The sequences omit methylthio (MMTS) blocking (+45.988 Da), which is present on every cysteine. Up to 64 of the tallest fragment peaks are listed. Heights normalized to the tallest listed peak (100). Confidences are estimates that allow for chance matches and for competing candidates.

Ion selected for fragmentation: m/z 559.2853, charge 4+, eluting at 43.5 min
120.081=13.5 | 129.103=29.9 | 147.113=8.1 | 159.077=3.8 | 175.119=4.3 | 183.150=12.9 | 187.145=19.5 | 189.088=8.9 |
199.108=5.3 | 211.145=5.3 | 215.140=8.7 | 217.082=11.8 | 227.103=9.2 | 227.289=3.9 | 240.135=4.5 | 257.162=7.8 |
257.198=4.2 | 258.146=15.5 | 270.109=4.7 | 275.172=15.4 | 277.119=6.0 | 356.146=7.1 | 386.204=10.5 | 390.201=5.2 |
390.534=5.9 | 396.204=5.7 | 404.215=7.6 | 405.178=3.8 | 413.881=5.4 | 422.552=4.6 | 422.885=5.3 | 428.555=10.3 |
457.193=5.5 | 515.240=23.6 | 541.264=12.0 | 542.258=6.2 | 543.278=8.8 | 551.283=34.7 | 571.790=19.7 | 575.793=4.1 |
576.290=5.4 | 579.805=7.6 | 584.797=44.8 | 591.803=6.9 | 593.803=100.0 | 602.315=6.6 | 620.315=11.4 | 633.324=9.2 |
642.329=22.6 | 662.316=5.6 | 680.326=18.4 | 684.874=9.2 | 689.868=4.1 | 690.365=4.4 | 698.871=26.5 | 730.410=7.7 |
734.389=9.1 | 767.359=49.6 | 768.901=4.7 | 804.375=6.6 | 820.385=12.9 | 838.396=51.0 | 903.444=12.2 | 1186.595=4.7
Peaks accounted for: 147.113: y1+ | 275.172: y2+ | 404.215: y3+ | 551.283: y4+ | 680.326: y5+ | 767.359: y6+ | 838.396: y7+ | 257.198: b2+ | 129.103: b2++ | 602.315: b5+ | 730.410: b6+ | 543.278: b9++ | 1186.595: b10+ | 593.803: b10++ | 396.204: b10+++ | 642.329: b11++ | 428.555: b11+++ | 698.871: b12++ | 734.389: b13++ | 257.162: y2-H2O+ | 258.146: y2-NH3+ | 386.204: y3-H2O+ | 662.316: y5-H2O+ | 820.385: y7-H2O+ | 584.797: b10-H2O++ | 633.324: b11-H2O++ | 689.868: b12-H2O++ | 690.365: b12-NH3++ | 768.901: b14-H2O++ | 159.077: internal-AS | 183.150: internal-PI-CO | 189.088: internal-SE-CO | 199.108: internal-TP | 211.145: internal-PI | 217.082: internal-SE | 227.103: internal-PE | 277.119: internal-EF | 356.146: internal-PEE | 405.178: internal-FEQ | 457.193: internal-PEET | 120.081: imm(F)
Possible sequences:
- KKDETKPEETPIASEFEQK - confident
Calculated mass: 2233.1114 Da; Error: +0.3 ppm; Matched intensity: 76%; Cleavages seen: 13 of 18; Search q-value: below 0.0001; From protein: Dehydrin ERD14 (ERD14, P42763); Protein positions: 37-55; Taxon: Arabidopsis thaliana

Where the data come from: Species sampled: Arabidopsis thaliana. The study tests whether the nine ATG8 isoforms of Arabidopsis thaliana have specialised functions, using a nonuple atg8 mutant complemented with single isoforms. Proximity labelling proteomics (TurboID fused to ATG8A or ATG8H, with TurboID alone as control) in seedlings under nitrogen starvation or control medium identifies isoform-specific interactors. Sample details: strain: Col-0; material: seedlings, 7-day-old; extract: streptavidin pull-down of biotinylated proteins, on-bead trypsin digest. Enzyme: trypsin. Spectra were recorded on Orbitrap Exploris 480 using HCD fragmentation.